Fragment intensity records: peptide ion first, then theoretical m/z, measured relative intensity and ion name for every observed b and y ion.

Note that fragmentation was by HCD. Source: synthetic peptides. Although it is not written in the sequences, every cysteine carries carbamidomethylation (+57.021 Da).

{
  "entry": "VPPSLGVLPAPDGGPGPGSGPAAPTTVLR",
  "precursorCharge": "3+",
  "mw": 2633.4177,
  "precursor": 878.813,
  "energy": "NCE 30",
  "mzs": [175.119, 197.128, 288.203, 463.277, 494.297, 551.319, 612.341, 640.852, 650.387, 686.420, 689.378, 757.457, 763.471, 828.494, 852.439, 925.547, 931.561, 936.484, 982.568, 1069.600, 1126.621, 1127.613, 1223.674, 1257.684, 1280.696, 1377.749, 1411.758],
  "intensities": [170, 110, 50, 100, 30, 390, 450, 40, 400, 1000, 590, 330, 730, 100, 300, 740, 340, 170, 710, 270, 140, 130, 370, 150, 100, 40, 60],
  "annotation": ["y1", "b2", "y2", "y9++", "b5", "b6", "y13++", "y14++", "b7", "y6", "y15++", "y7", "b8", "y8", "y19++", "y9", "b10", "y21++", "y10", "y11", "y12", "y25++", "y13", "b14", "y14", "y15", "b16"]
}

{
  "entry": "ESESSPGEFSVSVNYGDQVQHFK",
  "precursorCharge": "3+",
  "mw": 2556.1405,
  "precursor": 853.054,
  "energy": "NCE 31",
  "mzs": [147.113, 217.082, 294.181, 346.124, 431.240, 559.299, 561.272, 618.294, 658.367, 711.344, 760.878, 786.426, 804.394, 877.928, 901.453, 958.474, 970.961, 1019.487, 1063.003, 1106.519, 1121.537, 1235.580, 1334.649, 1421.681, 1520.749, 1607.781],
  "intensities": [60, 350, 200, 110, 190, 200, 80, 100, 140, 120, 70, 150, 70, 180, 130, 590, 90, 1000, 110, 70, 390, 670, 220, 540, 90, 160],
  "annotation": ["y1", "b2", "y2", "b3", "y3", "y4", "y9++", "y10++", "y5", "y12++", "y13++", "y6", "y14++", "y15++", "y7", "y8", "y17++", "y18++", "y19++", "y20++", "y9", "y10", "y11", "y12", "y13", "y14"]
}

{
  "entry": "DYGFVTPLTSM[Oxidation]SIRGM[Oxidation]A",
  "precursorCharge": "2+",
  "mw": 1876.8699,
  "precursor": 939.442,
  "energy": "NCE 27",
  "mzs": [279.098, 294.112, 336.119, 450.213, 483.187, 549.768, 563.297, 582.256, 598.294, 648.818, 650.329, 683.304, 698.352, 771.886, 780.356, 797.364, 800.397, 821.401, 884.396, 893.440, 985.444, 994.488, 1098.528, 1195.581, 1296.629, 1395.697],
  "intensities": [150, 30, 580, 100, 500, 10, 30, 250, 420, 270, 80, 290, 20, 20, 10, 40, 30, 10, 150, 30, 170, 20, 30, 1000, 400, 110],
  "annotation": ["b2", "y3", "b3", "y4", "b4", "y10++", "y5", "b5", "y11++", "y12++", "y6", "b6", "y13++", "y14++", "b7", "y7", "y15++", "b15++", "y8", "b8", "y9", "b9", "y10", "y11", "y12", "y13"]
}

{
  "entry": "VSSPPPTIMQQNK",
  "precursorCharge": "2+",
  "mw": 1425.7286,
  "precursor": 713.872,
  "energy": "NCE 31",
  "mzs": [147.113, 187.108, 261.156, 371.193, 389.214, 480.253, 517.273, 528.779, 577.305, 620.821, 648.313, 761.397, 862.445, 959.498, 1056.551, 1153.603, 1240.635, 1327.667],
  "intensities": [10, 10, 20, 20, 20, 90, 20, 490, 1000, 60, 60, 30, 30, 270, 360, 90, 20, 10],
  "annotation": ["y1", "b2", "y2", "b4", "y3", "y8++", "y4", "y9++", "y10++", "y11++", "y5", "y6", "y7", "y8", "y9", "y10", "y11", "y12"]
}

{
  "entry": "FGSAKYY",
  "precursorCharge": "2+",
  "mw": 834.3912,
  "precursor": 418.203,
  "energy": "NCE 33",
  "mzs": [182.081, 205.097, 292.129, 345.145, 473.239, 544.277, 631.309, 654.325, 688.330],
  "intensities": [850, 1000, 200, 560, 750, 250, 200, 100, 620],
  "annotation": ["y1", "b2", "b3", "y2", "y3", "y4", "y5", "b6", "y6"]
}

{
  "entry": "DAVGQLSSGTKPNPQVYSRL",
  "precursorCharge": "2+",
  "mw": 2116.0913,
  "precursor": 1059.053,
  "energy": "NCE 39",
  "mzs": [187.071, 286.140, 288.203, 343.161, 375.235, 471.220, 538.298, 584.304, 601.338, 637.367, 671.336, 765.425, 767.405, 862.478, 976.521, 1073.574, 1201.669, 1302.716, 1359.738, 1446.770, 1533.802, 1646.886, 1831.966],
  "intensities": [470, 440, 50, 160, 90, 100, 220, 50, 20, 90, 30, 30, 20, 410, 120, 1000, 150, 70, 170, 190, 370, 130, 50],
  "annotation": ["b2", "b3", "y2", "b4", "y3", "b5", "y4", "b6", "y10++", "y5", "b7", "y6", "y14++", "y7", "y8", "y9", "y10", "y11", "y12", "y13", "y14", "y15", "y17"]
}

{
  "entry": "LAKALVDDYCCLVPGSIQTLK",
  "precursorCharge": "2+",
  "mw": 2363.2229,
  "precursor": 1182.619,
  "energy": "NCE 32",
  "mzs": [147.113, 185.128, 260.197, 313.223, 361.245, 384.261, 489.303, 497.345, 596.413, 602.387, 689.419, 711.440, 746.441, 826.467, 843.493, 942.562, 989.530, 1055.646, 1090.558, 1149.561, 1215.677, 1309.592, 1375.707, 1422.676, 1521.744, 1538.771, 1653.797, 1768.824, 1867.893, 1980.977],
  "intensities": [30, 30, 30, 60, 60, 180, 80, 120, 120, 30, 30, 40, 30, 90, 1000, 90, 30, 30, 20, 10, 40, 30, 40, 50, 140, 40, 30, 70, 30, 10],
  "annotation": ["y1", "b2", "y2", "b3", "y3", "b4", "y4", "b5", "b6", "y5", "y6", "b7", "y7", "b8", "y8", "y9", "b9", "y10", "y19++", "b10", "y11", "b11", "y12", "b12", "b13", "y13", "y14", "y15", "y16", "y17"]
}

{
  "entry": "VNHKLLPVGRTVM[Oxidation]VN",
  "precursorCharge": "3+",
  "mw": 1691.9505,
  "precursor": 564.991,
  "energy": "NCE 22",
  "mzs": [133.061, 214.119, 232.129, 353.224, 379.165, 401.750, 451.285, 494.766, 657.904, 705.441, 731.422, 740.427, 780.956, 792.403, 988.524],
  "intensities": [944, 56, 333, 333, 56, 111, 278, 556, 167, 278, 833, 111, 1000, 111, 111],
  "annotation": ["y1", "b2", "y2", "b6++", "y3", "b7++", "b8++", "y9++", "b12++", "b6", "b13++", "y13++", "b14++", "y7", "y9"]
}

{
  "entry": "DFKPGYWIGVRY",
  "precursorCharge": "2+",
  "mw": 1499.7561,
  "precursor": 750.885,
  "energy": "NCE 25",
  "mzs": [391.198, 494.272, 555.790, 619.838, 660.348, 693.372, 793.436, 1013.520, 1110.573],
  "intensities": [97, 65, 97, 323, 32, 452, 65, 32, 1000],
  "annotation": ["b3", "y4", "y9++", "y10++", "b11++", "y11++", "y6", "y8", "y9"]
}

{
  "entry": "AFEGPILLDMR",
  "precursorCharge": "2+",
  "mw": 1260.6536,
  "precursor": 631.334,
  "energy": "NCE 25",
  "mzs": [175.119, 219.113, 306.159, 348.155, 405.177, 421.186, 429.249, 457.760, 522.281, 534.270, 595.816, 615.314, 647.354, 728.398, 760.439, 841.482, 857.491, 914.513, 956.509, 1043.555],
  "intensities": [30, 780, 280, 190, 130, 230, 250, 90, 190, 400, 110, 60, 380, 70, 60, 40, 630, 1000, 30, 660],
  "annotation": ["y1", "b2", "y2", "b3", "b4", "y3", "y7++", "y8++", "y9++", "y4", "y10++", "b6", "y5", "b7", "y6", "b8", "y7", "y8", "b9", "y9"]
}